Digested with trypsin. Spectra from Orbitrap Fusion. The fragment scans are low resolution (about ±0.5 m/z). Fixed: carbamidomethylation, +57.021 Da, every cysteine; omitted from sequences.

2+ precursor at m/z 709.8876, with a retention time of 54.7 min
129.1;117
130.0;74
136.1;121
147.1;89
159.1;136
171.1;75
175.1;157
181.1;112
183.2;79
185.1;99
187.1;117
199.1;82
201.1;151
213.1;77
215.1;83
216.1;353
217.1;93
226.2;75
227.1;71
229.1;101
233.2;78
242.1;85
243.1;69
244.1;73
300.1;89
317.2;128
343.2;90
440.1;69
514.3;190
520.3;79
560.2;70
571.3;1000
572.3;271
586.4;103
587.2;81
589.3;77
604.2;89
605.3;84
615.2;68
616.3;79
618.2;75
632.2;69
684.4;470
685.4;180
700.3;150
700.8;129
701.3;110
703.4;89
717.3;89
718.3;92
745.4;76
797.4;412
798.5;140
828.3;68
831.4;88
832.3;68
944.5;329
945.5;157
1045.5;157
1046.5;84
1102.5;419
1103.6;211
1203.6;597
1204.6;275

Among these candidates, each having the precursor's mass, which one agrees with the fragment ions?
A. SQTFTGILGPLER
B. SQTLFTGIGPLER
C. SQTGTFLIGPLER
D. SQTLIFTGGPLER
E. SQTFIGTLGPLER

Candidate C: SQTGTFLIGPLER. In terms of matched b and y ions, the counts are 10 for A, 9 for B, 12 for C, 7 for D and 9 for E.

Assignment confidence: 99%
Peak labels: y1 = 175.1, y4 = 514.3, y5 = 571.3, y6 = 684.4, y6²⁺ = 343.2, y7 = 797.4, y8 = 944.5, y9 = 1045.5, y10 = 1102.5, y11 = 1203.6, b2 = 216.1, b3 = 317.2, b2-NH3 = 199.1, b3-NH3 = 300.1, b6-H2O = 604.2, b7-H2O = 717.3, b7-NH3 = 718.3, b8-NH3 = 831.4, precursor-H2O²⁺ = 700.8, y5 13C = 572.3, y6 13C = 685.4, y7 13C = 798.5, y8 13C = 945.5, y9 13C = 1046.5, y10 13C = 1103.6, y11 13C = 1204.6